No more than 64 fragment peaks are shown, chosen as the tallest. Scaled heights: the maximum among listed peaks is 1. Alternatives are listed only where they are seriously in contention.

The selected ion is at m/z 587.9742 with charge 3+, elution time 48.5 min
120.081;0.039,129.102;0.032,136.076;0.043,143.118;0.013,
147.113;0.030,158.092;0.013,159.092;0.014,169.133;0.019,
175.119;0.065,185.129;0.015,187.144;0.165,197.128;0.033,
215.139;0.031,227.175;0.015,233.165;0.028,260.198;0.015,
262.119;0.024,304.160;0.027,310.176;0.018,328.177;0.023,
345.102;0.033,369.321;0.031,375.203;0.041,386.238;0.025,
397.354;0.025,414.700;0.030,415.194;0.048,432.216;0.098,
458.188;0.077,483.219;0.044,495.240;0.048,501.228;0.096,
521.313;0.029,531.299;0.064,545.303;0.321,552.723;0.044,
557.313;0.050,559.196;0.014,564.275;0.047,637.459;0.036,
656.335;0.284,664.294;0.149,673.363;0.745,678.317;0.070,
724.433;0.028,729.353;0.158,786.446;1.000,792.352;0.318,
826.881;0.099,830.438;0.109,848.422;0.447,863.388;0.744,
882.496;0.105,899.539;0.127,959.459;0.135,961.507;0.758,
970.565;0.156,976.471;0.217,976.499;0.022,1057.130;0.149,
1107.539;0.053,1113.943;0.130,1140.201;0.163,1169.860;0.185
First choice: ADDKAYQALLQLQER
Probability: 0.99
Next best: none
Formula: C76H124N22O26
Calculated mass: 1760.9057 Da
Precursor error: -2.8 ppm
Intensity explained: 57%
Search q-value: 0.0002
From protein: Phototropin (PHOT, Q8LPD9)
Location: 381-395
Neutral mass: 1760.901 Da
Peak labels: {"136.076": "Imm-Y", "158.092": "y1-NH3", "175.119": "y1", "185.129": "int AL", "227.175": "int LL", "304.160": "y2", "328.177": "y5-H2O++", "415.194": "y3-NH3", "432.216": "y3", "483.219": "b5-H2O", "501.228": "b5", "545.303": "y4", "656.335": "y5-NH3", "664.294": "b6", "673.363": "y5", "786.446": "y6", "792.352": "b7", "863.388": "b8", "882.496": "y7-NH3", "899.539": "y7", "970.565": "y8", "976.471": "b9"}

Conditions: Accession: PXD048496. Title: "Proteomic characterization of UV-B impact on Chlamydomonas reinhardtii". Organism of origin: Chlamydomonas reinhardtii. Cells disrupted with glass beads; membrane-enriched pellet solubilized in SDS/Laemmli, stacked in NuPAGE gel, in-gel trypsin digestion; nanoLC-MS/MS on a C18 column with 120-min gradient, Q Exactive HF, label-free. Conditions of this sample: material: cells, membrane-enriched pellet; treatment: UV-B; time: 16 h; medium: High Salt Medium. Proteins were proteolysed with trypsin. Run on Q Exactive HF.